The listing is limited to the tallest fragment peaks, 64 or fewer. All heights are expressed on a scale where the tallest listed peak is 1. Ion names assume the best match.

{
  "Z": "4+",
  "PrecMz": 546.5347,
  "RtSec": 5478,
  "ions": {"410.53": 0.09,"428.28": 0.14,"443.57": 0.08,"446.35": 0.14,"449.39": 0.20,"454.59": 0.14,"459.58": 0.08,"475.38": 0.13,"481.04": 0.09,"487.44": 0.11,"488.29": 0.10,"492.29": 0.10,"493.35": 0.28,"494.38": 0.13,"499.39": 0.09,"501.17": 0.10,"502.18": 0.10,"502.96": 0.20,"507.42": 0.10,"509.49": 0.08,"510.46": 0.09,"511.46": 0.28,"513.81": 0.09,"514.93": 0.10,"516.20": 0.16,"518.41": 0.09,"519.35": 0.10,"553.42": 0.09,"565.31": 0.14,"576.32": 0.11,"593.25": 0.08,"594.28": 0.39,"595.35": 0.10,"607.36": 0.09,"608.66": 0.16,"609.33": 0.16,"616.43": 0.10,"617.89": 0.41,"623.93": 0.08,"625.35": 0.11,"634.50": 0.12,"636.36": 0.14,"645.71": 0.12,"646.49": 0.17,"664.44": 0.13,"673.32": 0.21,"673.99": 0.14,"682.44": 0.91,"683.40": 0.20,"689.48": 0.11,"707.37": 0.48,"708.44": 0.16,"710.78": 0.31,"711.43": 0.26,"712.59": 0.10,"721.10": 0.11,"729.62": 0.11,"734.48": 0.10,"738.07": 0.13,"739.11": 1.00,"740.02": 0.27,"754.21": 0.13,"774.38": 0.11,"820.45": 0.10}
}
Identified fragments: y4 (492.29), y5 +D (607.36), y9(2+) (553.42), y10(2+) +E (617.89), y11(2+) +E (682.44), y12(2+) +L (739.11), b5 (594.28), b6 +L (707.37), b7 +L (820.45), b5+i (595.35), b6+i (708.44)
Candidates:
1. R[+10.0083]PENSLLEETLHFDHAVR[+10.0083]: 99%
Modified residues: a heavy SILAC label on R1 and a heavy SILAC label on R18; Elemental formula: C82[13C]12H147N21[15N]8O30; Monoisotopic mass: 2182.1034 Da; Precursor error: +2.9 ppm; Explained intensity: 35%; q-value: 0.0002; Protein match: U3 small nucleolar ribonucleoprotein protein MPP10 (MPHOSPH10, O00566); Location: 395-412; Measured neutral mass: 2182.110 Da

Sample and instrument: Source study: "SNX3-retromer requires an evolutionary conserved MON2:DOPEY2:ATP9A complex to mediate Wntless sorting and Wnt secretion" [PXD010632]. The material is from Homo sapiens. Conditions of this sample: strain: RPE-1; material: cell lysate; extract: GFP nanotrap immunoprecipitation; silac channels: GFP (light), GFP-SNX3 (medium), GFP-SNX12 (heavy). Protease used: trypsin. Acquisition details: instrument LTQ Orbitrap Velos, fragmentation CID. Fragment m/z values are accurate only to about 0.5.